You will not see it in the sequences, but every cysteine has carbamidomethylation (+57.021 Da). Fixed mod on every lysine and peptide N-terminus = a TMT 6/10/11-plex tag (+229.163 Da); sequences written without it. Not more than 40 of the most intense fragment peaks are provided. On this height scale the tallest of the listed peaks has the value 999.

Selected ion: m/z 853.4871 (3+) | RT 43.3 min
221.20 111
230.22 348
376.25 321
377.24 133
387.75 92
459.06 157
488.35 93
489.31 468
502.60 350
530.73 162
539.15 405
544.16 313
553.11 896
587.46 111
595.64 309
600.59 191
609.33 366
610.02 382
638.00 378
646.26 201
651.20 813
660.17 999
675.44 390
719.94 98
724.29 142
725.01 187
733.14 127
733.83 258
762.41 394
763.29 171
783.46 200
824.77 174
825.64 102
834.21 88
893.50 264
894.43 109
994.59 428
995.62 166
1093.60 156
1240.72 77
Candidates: {"KNTNSTLTFVTMSGELK": 0.99}
Modifications: only the fixed ones; Calculated mass: 2557.4394 Da; Explained intensity: 55%; Bonds covered: 13 of 16; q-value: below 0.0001; Source protein: Phenazine biosynthesis-like domain-containing protein 2 (Pbld2, Q9CXN7); Residues: 95-111; Observed mass: 2557.439 Da; Residues the ladder does not order: N2-N4, G14-E15
Explained peaks:
221.20 111 none
230.22 348 none
376.25 321 y1+
377.24 133 none
387.75 92 none
459.06 157 b4++
488.35 93 none
489.31 468 y2+
502.60 350 b5++
530.73 162 none
539.15 405 none
544.16 313 none
553.11 896 b6++
587.46 111 b1+
595.64 309 none
600.59 191 none
609.33 366 b7++
610.02 382 none
638.00 378 none
646.26 201 none
651.20 813 none
660.17 999 b8++
675.44 390 y4+
719.94 98 none
724.29 142 none
725.01 187 none
733.14 127 none
733.83 258 b9++
762.41 394 y5+
763.29 171 y5+ isotope
783.46 200 none
824.77 174 none
825.64 102 none
834.21 88 none
893.50 264 y6+
894.43 109 y6+ isotope
994.59 428 y7+
995.62 166 y7+ isotope
1093.60 156 y8+
1240.72 77 y9+

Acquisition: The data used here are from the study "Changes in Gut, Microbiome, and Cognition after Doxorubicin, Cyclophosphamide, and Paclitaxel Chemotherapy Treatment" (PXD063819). Sample: Mus musculus. The digest was prepared with trypsin. The instrument in this experiment was Orbitrap Eclipse. The fragment scans are low resolution (about ±0.5 m/z).